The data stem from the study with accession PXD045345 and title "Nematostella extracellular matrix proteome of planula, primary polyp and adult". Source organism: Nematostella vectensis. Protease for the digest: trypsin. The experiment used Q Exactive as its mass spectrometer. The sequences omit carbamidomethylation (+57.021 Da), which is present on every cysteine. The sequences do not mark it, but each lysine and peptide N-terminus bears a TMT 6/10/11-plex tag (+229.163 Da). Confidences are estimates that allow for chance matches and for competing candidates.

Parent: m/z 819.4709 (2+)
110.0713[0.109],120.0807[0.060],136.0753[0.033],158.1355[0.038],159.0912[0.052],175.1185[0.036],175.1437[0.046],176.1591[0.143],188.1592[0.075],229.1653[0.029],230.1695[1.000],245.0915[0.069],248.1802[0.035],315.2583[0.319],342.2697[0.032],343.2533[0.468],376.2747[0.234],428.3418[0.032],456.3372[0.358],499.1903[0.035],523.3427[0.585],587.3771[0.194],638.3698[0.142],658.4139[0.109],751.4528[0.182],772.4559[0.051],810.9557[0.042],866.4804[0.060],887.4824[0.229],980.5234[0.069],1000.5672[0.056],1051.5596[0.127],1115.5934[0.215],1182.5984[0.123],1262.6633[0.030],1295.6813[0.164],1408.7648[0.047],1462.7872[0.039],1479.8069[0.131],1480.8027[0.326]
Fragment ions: 376.2747 y1, 523.3427 y2, 638.3698 y3, 751.4528 y4, 866.4804 y5, 980.5234 y6, 1051.5596 y7, 1182.5984 y8, 1295.6813 y9, 343.2533 b1, 456.3372 b2, 587.3771 b3, 658.4139 b4, 772.4559 b5, 887.4824 b6, 1000.5672 b7, 1115.5934 b8, 1262.6633 b9, 315.2583 a1, 428.3418 a2, 810.9557 p-NH3 2+, 120.0807 imm(F), 230.1695 whole tag
Peptide: ILMANDIDFK
Certainty: confident, 99%
Modified residues: only the fixed ones | Monoisotopic mass: 1636.9264 Da | Mass error: +0.5 ppm | Explained intensity: 79% | Cleavages seen: 9 of 9 | Source protein: Tight junction protein ZO-1 (NEMVEDRAFT_v1g242549, A7S398) | Position in protein: 77-86 | Organism: Nematostella vectensis